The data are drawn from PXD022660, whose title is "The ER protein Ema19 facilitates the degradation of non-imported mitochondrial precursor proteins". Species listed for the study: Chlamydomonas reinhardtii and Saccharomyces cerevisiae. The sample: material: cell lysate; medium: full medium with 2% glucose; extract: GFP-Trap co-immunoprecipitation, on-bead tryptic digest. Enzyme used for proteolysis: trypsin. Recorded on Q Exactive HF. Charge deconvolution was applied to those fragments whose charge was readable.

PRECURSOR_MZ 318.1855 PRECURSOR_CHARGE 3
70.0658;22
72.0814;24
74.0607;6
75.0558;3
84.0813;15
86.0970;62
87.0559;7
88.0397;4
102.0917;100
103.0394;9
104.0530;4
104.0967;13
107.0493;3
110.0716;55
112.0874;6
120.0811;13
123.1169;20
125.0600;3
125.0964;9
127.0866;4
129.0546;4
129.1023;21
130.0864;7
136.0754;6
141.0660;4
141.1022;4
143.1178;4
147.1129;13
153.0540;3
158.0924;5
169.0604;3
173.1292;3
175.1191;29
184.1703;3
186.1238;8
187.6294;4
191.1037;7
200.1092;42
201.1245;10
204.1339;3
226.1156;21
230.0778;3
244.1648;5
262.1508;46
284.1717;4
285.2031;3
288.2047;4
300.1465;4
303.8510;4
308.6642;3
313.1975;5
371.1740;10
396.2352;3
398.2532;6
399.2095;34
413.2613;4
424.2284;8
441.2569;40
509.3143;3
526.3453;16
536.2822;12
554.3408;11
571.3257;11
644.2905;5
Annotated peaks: {"175.1191": "y(1) +R", "262.1508": "y(2) +S", "399.2095": "y(3) +H", "200.1092": "y(3)++", "313.1975": "b(2) +(carb)-RI", "441.2569": "b(4) +AG", "554.3408": "b(5) +I", "158.0924": "y(1)-NH3", "191.1037": "y(3)-H2O++", "424.2284": "b(4)-NH3", "285.2031": "a(2)", "413.2613": "a(4)", "526.3453": "a(5)", "86.0970": "imm(L/I)", "110.0716": "imm(H)", "112.0874": "imm(R-NH3)"}
First choice: (carb)-RIAGIHSR
Confidence: likely
Precursor neutral mass: 951.535 Da